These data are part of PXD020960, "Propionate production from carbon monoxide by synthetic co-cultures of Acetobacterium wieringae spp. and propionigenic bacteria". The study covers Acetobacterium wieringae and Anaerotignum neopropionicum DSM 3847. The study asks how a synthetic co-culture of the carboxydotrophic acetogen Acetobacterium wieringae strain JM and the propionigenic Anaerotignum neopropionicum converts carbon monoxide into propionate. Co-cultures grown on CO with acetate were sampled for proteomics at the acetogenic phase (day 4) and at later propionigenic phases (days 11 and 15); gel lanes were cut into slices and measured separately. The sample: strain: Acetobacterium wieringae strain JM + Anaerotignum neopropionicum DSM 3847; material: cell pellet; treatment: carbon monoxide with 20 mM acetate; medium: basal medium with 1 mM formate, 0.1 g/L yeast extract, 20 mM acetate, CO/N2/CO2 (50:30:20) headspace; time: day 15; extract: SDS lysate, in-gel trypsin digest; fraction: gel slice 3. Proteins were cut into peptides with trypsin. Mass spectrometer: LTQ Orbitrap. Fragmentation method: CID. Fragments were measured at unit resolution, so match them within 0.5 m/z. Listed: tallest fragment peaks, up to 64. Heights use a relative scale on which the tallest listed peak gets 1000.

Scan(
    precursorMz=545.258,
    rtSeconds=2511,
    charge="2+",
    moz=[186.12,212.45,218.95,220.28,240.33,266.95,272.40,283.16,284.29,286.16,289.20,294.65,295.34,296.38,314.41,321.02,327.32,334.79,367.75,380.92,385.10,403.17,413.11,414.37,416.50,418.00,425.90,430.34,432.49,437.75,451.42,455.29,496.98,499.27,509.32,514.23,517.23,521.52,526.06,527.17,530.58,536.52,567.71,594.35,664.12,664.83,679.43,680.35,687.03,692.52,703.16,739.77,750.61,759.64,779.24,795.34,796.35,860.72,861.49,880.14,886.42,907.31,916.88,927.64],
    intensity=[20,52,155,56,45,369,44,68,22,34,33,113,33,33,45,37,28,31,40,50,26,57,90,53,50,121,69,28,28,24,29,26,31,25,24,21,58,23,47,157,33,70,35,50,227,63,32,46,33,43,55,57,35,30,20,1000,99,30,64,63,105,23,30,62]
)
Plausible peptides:
#1 YMMAELFGK, 0.90
Mods: none; Molecular formula: C50H76N10O13S2
Annotated peaks: 266.95: a2 | 664.12: y6 | 795.34: y7 | 796.35: y7 isotope | 886.42: b7